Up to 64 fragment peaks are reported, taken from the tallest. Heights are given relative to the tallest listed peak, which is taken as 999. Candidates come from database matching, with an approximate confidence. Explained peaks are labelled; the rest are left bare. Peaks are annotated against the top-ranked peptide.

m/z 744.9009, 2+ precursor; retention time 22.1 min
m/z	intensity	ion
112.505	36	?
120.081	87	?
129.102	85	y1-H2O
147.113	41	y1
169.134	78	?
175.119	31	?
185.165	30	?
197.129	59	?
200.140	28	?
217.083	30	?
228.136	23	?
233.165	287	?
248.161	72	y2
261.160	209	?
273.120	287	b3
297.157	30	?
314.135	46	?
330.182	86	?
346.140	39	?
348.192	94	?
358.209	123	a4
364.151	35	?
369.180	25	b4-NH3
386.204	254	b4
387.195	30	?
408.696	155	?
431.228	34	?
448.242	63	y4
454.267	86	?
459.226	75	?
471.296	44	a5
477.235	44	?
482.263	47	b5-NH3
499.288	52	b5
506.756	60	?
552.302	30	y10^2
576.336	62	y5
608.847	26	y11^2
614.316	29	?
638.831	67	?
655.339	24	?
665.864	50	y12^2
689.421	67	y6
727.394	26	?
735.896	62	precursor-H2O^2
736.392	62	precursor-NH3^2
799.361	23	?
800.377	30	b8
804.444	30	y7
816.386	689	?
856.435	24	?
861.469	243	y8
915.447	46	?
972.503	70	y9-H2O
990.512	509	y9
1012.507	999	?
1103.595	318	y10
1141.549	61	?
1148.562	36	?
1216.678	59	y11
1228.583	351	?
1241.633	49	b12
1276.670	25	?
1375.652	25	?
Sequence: TGNLIEGDIKAETK, probability 99%
Modifications: none; Chemical formula: C63H109N17O24; Precursor error: +2.8 ppm; Matched intensity: 40%; Bond coverage: 11 of 13; Source protein: Endoribonuclease L-PSP (Celly_2600, F0R9S2); Taxon: Cellulophaga lytica; Neutral mass: 1487.787 Da
Likely interfering peptide: IFSEPVPANETER [z=2] - y1 (175.119); b2 (261.160); b3 (348.192); b4 (477.235); y7 (816.386); y8 (915.447); y9 (1012.507); y10 (1141.549); y11 (1228.583); y12 (1375.652)

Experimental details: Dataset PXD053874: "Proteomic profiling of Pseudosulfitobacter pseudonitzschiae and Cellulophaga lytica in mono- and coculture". Organisms in this study: Cellulophaga lytica and Pseudosulfitobacter pseudonitzschiae. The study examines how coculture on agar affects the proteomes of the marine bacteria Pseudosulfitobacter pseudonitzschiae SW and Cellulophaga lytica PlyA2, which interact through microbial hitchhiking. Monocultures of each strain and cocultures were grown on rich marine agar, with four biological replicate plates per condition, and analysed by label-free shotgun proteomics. Digestion enzyme: trypsin. For these measurements the instrument was Orbitrap Exploris 480 and fragmentation was done by HCD.